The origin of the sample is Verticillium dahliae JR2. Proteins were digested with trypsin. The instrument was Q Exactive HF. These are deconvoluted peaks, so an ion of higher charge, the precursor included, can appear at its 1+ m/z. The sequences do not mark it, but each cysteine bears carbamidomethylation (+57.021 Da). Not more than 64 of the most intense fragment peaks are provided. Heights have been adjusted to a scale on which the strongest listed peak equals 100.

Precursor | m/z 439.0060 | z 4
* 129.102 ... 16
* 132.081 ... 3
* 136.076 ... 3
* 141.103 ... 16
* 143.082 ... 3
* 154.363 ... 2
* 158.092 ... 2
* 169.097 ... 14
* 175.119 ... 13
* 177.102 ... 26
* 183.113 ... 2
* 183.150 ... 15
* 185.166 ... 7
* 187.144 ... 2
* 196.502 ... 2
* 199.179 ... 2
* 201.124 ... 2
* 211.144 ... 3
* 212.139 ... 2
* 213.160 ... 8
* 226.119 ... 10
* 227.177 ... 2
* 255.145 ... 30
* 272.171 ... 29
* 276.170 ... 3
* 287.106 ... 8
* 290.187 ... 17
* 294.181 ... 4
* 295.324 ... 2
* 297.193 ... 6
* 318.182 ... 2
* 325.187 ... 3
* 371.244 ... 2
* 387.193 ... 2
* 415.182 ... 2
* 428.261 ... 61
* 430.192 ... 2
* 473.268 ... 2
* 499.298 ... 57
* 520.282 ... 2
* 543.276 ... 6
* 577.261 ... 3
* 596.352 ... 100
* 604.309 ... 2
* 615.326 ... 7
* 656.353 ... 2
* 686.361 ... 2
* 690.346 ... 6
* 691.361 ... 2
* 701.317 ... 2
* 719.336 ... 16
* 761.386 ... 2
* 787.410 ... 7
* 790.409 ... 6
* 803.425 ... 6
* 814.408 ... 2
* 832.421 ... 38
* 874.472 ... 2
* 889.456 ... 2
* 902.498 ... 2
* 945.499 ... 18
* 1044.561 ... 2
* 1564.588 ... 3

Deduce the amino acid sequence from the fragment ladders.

A precursor at m/z 439.0060 with charge 4+ means a neutral mass of 1751.995 Da.

y ions read from the C-terminal end; the starting point is water plus a proton (19.018):
y1 175.119: +156.101 = R
y2 272.171: +97.052 = P
y3 371.244: +99.073 = V
y4 428.261: +57.017 = G
y5 499.298: +71.037 = A
y6 596.352: +97.054 = P
MH+ - last y ion: 1156.65 = an open gap

In the b series, reading runs from the N-terminus and begins at a proton (1.007):
b2 143.082: +142.075 = tentatively A + A
b? 604.309: +461.227 = an open gap
b? 719.336: +115.027 = D
b? 832.421: +113.085 = L/I
b? 945.499: +113.078 = L/I

From b 945.499, y 596.352 and the neutral mass: 212.16 = a gap (could be L/I + V, in either order)

Result: <gap 142.075><gap 461.227>DLL<gap 212.16>PAGVPR, incomplete where a mass is shown. Read L as L or I.

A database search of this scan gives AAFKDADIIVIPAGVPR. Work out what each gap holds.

Gap 142.075 -> AA (142.074)
Gap 461.227 -> FKDA (461.227)
Gap 212.16 -> VI (212.152)
The whole peptide comes to 1751.993 Da, against 1751.995 measured.

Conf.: firm
Fragment annotation:
596.352  y6
428.261  y4
499.298  y5
832.421  b8
255.145  y2-NH3
272.171  y2
945.499  b9
141.103  PA-CO internal
719.336  b7
183.150  IP-CO internal
169.097  PA internal
175.119  y1
226.119  PAG internal
213.160  IV internal
185.166  IV-CO internal
276.170  FK internal
325.187  PAGV internal
211.144  IP internal
143.082  b2
158.092  y1-NH3
415.182  DADI internal
814.408  b8-H2O
199.179  II-CO internal
227.177  II internal
430.192  KDAD internal
371.244  y3
604.309  b6